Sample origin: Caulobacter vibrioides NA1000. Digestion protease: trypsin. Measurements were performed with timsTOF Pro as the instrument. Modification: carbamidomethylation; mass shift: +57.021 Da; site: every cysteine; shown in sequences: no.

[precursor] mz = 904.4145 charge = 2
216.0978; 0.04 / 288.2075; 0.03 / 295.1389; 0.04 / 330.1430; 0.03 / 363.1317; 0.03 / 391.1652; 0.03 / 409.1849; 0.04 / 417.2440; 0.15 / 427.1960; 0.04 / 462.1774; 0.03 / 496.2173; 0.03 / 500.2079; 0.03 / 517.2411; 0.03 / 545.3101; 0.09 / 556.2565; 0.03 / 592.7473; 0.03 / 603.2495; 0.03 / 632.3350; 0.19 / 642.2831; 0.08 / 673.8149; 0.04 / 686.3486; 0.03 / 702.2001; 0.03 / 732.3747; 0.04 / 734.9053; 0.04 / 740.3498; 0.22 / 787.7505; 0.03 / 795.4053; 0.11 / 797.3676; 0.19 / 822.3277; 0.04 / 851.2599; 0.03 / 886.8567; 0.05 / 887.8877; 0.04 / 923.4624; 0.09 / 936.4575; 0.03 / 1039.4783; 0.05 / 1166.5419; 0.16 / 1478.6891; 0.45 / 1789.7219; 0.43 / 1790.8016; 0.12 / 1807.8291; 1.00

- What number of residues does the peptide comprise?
  Number of residues: 15.

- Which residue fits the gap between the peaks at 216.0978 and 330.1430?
  The observed gap, 114.0452, agrees with the residue mass of asparagine (N), 114.0429.

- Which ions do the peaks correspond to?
  288.2075 y2 +LR | 417.2440 y3 +E | 545.3101 y4 +Q | 632.3350 y5 +S | 795.4053 y6 +Y | 923.4624 y7 +Q | 1166.5419 y9 +QD | 1478.6891 y12 +PSQ | 216.0978 b2 +SQ | 330.1430 b3 +N | 427.1960 b4 +P | 642.2831 b6 +SQ | 409.1849 b4-H2O | 496.2173 b5-H2O | 1807.8291 precursor | 500.2079 int(QQDQ)

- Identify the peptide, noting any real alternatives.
  SQNPSQQDQYSQELR
Confidence in the match: firm, 99%

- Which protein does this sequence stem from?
  TonB-dependent receptor (CCNA_00185, A0A0H3C662), residues 391 to 405.

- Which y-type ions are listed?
  y2, y3, y4, y5, y6, y7, y9 and y12.